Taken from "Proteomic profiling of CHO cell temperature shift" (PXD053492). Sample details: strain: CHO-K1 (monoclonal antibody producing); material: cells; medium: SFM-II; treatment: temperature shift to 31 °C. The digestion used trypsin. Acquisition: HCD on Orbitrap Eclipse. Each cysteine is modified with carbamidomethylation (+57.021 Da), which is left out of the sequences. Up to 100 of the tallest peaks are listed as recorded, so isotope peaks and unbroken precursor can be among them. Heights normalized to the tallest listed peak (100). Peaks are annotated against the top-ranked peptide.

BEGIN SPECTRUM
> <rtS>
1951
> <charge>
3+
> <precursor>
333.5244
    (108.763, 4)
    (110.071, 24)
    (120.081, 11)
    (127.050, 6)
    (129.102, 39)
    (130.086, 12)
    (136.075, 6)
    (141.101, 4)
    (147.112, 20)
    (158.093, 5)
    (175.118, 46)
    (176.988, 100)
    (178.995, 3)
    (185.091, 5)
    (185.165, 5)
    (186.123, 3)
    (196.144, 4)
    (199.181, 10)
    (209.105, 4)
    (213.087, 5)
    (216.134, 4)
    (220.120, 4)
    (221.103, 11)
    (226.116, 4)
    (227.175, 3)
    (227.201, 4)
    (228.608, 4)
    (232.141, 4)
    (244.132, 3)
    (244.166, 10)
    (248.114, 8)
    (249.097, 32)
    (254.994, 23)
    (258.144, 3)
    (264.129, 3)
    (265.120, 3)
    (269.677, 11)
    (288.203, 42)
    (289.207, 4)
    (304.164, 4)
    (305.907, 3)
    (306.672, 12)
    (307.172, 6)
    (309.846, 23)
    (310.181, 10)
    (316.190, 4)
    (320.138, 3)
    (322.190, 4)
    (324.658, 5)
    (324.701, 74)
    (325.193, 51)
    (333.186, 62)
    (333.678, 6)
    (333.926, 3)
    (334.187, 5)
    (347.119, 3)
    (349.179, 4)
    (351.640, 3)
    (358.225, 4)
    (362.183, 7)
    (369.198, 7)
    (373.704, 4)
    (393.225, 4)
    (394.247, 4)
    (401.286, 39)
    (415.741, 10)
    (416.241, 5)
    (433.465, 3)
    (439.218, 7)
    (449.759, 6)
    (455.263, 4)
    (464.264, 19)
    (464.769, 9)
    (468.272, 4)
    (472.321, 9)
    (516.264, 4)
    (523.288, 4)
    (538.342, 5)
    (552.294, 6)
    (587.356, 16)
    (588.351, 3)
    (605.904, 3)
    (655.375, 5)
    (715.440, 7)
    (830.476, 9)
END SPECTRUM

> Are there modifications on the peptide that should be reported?
No reportable modification.

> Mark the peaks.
[(141.101, "a2"), (158.093, "y1-NH3"), (175.118, "y1"), (264.129, "b5^2"), (288.203, "y2"), (289.207, "y2 isotope"), (309.846, "y8^3"), (310.181, "y8^3 isotope"), (358.225, "y6^2"), (401.286, "y3"), (415.741, "y7^2"), (416.241, "y7^2 isotope"), (455.263, "y8-H2O^2"), (464.264, "y8^2"), (464.769, "y8^2 isotope"), (472.321, "y4"), (587.356, "y5"), (715.440, "y6"), (830.476, "y7")]

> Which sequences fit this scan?
APDKDAILR (secure)